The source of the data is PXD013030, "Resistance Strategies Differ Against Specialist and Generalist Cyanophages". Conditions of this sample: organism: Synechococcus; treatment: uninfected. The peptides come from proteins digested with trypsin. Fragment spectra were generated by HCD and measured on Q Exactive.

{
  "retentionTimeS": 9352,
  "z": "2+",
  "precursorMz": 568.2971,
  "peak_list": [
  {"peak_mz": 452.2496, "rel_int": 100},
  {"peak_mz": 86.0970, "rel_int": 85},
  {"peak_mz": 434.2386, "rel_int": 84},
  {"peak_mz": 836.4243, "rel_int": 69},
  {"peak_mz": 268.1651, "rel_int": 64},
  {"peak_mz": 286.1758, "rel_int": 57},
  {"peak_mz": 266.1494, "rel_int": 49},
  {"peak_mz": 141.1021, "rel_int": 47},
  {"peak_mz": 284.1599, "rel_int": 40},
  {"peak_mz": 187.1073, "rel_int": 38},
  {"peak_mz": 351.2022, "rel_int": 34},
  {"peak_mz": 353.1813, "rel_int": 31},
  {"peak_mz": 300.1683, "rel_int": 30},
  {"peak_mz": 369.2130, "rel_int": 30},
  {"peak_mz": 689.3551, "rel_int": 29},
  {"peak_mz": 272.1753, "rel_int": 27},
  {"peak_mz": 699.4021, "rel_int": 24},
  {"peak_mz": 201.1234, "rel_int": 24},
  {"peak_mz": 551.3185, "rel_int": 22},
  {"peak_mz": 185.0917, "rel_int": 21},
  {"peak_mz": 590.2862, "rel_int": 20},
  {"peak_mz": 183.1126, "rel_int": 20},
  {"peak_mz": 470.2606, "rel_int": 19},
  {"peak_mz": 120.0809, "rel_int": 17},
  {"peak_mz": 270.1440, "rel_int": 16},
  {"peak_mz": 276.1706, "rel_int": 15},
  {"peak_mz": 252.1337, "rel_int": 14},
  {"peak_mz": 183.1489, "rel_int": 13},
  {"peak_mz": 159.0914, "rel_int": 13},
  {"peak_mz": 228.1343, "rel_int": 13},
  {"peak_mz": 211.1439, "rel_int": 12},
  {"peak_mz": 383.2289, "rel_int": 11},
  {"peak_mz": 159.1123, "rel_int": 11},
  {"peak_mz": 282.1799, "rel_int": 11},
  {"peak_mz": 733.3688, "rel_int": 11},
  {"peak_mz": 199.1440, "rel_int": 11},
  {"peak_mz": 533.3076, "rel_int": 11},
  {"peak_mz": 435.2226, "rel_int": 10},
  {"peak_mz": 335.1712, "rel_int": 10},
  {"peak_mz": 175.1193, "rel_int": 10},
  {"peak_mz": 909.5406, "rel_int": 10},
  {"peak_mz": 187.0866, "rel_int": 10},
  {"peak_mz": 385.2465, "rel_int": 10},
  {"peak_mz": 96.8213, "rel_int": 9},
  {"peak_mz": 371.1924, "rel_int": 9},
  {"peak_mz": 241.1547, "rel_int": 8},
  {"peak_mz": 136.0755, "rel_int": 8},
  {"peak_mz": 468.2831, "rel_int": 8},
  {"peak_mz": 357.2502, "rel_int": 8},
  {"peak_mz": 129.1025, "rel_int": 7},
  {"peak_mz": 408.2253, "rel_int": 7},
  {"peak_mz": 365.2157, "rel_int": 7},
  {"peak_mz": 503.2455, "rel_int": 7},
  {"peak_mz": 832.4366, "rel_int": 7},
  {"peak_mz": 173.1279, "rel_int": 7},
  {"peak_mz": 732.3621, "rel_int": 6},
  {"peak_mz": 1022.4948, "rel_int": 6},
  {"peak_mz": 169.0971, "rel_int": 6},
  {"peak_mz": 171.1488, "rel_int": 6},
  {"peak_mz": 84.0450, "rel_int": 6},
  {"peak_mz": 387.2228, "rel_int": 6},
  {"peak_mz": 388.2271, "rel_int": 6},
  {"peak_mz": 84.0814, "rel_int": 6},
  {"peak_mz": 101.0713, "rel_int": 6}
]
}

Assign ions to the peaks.
y1 at 175.12, y3 at 388.23, y4^2 at 252.13, y5 at 590.29, y6 at 689.36, y7 at 836.42, y8 at 1022.49, b2 at 300.17, y8-NH3^2 at 503.25, a2 at 272.18, immonium L/I at 86.10, immonium F at 120.08, immonium W at 159.09

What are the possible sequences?
IWFVSDNVR (prob. 0.99)